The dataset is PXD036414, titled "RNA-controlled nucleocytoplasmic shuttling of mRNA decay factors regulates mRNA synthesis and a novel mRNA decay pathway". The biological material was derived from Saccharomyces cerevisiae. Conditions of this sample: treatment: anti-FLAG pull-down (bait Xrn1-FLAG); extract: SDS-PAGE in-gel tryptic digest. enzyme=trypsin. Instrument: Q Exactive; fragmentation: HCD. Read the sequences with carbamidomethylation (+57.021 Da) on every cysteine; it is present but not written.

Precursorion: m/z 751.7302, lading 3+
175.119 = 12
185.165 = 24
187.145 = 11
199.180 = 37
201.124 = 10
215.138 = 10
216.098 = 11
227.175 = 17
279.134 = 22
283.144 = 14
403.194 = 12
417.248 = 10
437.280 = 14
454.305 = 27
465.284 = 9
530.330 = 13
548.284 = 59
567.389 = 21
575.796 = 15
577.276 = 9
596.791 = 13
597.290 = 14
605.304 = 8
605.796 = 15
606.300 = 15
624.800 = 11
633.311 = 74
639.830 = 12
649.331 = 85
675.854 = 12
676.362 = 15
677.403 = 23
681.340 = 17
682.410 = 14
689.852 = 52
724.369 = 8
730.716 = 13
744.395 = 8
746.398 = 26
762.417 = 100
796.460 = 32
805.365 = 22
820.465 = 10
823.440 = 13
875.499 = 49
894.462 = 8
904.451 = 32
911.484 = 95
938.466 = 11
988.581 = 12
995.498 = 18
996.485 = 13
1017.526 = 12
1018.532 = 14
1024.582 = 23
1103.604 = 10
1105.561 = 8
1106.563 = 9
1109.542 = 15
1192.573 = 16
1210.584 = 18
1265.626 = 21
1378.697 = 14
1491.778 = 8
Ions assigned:
175.119,y1 +R
548.284,y4 +PFE
649.331,y5 +T
762.417,y6 +L
875.499,y7 +L
988.581,y8 +L
1103.604,y9 +D
820.465,b7
575.796,b10^2 +SNE
633.311,b11^2 +D
1378.697,b12 +L
689.852,b12^2
1491.778,b13 +L
746.398,b13^2
624.800,b11-NH3^2
681.340,b12-NH3^2
187.145,LT-CO internal
199.180,LL-CO internal
215.138,LT internal
227.175,LL internal
Interpretation: KLAHLQESNEDLLLTPFER (strong)
Modified residues: none
Molecular formula: C100H161N27O32
Theoretical neutral mass: 2252.1801 Da
Precursor mass error: -5.0 ppm
Share of listed intensity explained: 46%
Protein match: Large subunit GTPase 1 (LSG1, P53145)
Position in protein: 165-183
Measured neutral mass: 2252.169 Da